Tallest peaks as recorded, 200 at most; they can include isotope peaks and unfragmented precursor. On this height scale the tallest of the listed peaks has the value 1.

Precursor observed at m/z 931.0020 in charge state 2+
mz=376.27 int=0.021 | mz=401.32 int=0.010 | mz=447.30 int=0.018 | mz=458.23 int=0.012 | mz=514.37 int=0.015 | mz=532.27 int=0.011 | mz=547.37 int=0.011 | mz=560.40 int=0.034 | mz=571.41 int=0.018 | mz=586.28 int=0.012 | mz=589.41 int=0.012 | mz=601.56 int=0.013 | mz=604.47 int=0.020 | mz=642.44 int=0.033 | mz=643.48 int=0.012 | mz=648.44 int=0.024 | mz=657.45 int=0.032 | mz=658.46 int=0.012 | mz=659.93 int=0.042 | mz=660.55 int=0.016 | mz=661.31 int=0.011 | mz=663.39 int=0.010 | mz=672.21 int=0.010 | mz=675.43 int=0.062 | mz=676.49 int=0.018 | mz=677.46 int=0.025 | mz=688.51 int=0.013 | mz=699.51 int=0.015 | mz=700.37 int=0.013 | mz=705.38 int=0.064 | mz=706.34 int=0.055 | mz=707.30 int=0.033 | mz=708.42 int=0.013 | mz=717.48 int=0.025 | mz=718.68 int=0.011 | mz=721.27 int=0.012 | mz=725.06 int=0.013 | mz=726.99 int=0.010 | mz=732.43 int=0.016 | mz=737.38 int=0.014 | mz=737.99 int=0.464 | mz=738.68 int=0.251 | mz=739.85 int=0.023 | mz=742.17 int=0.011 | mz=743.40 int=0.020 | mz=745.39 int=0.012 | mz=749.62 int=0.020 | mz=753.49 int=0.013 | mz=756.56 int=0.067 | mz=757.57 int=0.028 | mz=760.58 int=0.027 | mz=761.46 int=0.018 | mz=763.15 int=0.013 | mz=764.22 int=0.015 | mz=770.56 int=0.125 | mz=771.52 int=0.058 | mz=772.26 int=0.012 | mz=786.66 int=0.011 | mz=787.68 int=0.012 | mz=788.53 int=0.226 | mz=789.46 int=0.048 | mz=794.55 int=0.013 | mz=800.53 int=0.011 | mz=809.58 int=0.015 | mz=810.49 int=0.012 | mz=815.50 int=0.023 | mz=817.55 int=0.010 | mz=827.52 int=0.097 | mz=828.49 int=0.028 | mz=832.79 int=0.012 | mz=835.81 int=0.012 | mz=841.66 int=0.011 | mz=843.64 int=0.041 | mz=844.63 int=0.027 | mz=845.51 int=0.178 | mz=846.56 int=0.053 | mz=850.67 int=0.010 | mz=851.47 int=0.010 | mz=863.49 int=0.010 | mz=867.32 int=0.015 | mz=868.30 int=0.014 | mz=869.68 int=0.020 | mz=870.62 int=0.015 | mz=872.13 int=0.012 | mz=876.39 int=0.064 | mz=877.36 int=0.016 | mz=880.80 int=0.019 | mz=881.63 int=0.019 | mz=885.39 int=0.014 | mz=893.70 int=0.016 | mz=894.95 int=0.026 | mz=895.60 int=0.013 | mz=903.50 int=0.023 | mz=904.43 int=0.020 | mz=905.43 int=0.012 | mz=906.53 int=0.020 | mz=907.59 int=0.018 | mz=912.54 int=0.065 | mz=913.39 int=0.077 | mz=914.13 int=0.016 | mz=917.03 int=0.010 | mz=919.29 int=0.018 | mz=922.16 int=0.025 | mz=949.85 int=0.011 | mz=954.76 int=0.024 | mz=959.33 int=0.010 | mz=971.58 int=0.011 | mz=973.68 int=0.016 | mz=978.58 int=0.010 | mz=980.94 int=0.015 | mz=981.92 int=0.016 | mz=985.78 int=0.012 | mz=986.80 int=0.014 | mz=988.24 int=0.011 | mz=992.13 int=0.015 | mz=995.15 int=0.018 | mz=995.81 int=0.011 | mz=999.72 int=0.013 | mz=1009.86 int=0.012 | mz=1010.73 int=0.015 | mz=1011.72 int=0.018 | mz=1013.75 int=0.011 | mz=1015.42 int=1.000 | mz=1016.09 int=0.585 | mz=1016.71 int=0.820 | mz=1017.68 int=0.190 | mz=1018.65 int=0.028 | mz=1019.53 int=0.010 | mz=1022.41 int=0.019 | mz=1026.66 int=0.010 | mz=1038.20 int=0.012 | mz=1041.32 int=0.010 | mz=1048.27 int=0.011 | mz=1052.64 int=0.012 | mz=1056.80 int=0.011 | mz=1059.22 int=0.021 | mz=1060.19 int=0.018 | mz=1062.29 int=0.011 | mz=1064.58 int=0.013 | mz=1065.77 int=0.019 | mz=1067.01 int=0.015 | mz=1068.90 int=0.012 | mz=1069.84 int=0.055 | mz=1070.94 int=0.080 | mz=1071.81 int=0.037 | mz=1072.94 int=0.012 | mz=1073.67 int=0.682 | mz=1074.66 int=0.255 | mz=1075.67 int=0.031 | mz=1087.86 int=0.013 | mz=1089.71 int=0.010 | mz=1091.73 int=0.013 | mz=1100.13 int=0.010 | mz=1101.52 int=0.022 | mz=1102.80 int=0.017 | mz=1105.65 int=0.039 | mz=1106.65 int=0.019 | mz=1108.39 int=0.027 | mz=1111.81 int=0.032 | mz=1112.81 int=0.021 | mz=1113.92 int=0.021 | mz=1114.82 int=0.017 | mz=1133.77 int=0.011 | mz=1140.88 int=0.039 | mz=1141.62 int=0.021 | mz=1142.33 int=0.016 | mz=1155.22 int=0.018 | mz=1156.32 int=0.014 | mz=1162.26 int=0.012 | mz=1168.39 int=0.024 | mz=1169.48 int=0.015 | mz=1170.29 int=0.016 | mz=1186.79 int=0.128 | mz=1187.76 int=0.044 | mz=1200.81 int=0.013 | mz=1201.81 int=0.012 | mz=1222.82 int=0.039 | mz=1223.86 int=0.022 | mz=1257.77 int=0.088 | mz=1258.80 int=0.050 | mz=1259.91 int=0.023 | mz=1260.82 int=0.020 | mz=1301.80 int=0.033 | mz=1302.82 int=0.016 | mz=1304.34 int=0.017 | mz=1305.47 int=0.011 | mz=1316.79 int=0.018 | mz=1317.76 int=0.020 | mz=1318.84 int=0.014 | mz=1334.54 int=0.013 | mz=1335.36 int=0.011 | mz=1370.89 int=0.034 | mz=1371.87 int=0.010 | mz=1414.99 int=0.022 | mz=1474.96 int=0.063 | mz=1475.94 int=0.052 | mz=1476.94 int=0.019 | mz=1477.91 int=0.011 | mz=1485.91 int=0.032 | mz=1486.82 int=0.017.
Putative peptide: GAQSFLALGPYPVLASNR - 99%
Formula: C85H133N23O24; Precursor mass error: +0.0 ppm; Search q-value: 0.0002; Observed mass: 1859.989 Da; Order not fixed by the main ion series: G1-F5, P10-Y11, P12-V13, S16-R18
Labelled peaks: 376.27 = y3+, 560.40 = y5+, 642.44 = y6-NH3+, 643.48 = y6-NH3+ 13C, 657.45 = b7-H2O+, 658.46 = b7-H2O+ 13C, 675.43 = b7+, 676.49 = b7+ 13C, 756.56 = y7+, 757.57 = y7+ 13C, 760.58 = a8+, 770.56 = b8-H2O+, 788.53 = b8+, 789.46 = b8+ 13C, 827.52 = b9-H2O+, 845.51 = b9+, 846.56 = b9+ 13C, 1016.71 = y9+, 1017.68 = y9+ 13C, 1073.67 = y10+, 1074.66 = y10+ 13C, 1105.65 = b11+, 1106.65 = b11+ 13C, 1186.79 = y11+, 1187.76 = y11+ 13C, 1257.77 = y12+, 1258.80 = y12+ 13C, 1301.80 = b13+, 1302.82 = b13+ 13C, 1370.89 = y13+, 1371.87 = y13+ 13C, 1414.99 = b14+, 1485.91 = b15+, 1486.82 = b15+ 13C

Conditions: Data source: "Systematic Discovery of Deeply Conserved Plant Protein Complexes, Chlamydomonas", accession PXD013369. Origin (species): Chlamydomonas reinhardtii. Sample conditions: run type: fraction series; strain: UTEX 2337 (cell wall-less); material: whole cells; extract: nuclear extract (CelLytic PN kit); method: size exclusion fractionation (BioSep-SEC-s4000), Orbitrap Fusion; fraction: 27. The protein sample was treated with trypsin for digestion. Expect fragment mass errors of up to 0.5 m/z.